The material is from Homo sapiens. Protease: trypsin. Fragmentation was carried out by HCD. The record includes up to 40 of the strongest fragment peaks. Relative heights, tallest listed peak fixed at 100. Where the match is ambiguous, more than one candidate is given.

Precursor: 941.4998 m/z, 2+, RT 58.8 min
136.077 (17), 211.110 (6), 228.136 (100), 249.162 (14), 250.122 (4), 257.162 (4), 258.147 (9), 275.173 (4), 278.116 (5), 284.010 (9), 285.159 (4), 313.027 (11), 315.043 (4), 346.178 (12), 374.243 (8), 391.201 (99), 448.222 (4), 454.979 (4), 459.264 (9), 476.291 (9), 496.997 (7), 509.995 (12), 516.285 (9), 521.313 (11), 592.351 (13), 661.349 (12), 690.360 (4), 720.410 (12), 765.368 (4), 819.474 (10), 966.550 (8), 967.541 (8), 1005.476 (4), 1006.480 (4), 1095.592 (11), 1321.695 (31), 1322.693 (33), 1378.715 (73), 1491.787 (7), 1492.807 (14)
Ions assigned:
275.173	y2+ +QK
374.243	y3+ +V
521.313	y4+ +F
592.351	y5+ +A
720.410	y6+ +Q
819.474	y7+ +V
966.550	y8+ +F
1095.592	y9+ +E
1321.695	y11+ +PE
661.349	y11++
1378.715	y12+ +G
1491.787	y13+ +I
228.136	b2+ +LN
391.201	b3+ +Y
257.162	y2-H2O+
258.147	y2-NH3+
211.110	b2-NH3+
250.122	internal-NY-CO
278.116	internal-NY
448.222	internal-NYIG
136.077	imm Y
1322.693	y11+ isotope
Likeliest peptide: LNYIGPEEFVQAFVQK, probability 0.99
Mods: none; Molecular formula: C89H132N20O25; Calculated monoisotopic mass: 1880.9672 Da; Precursor error: +9.5 ppm; Matched intensity: 77%; Protein: Ras-GEF domain-containing family member 1B (RASGEF1B, Q0VAM2); Species: Homo sapiens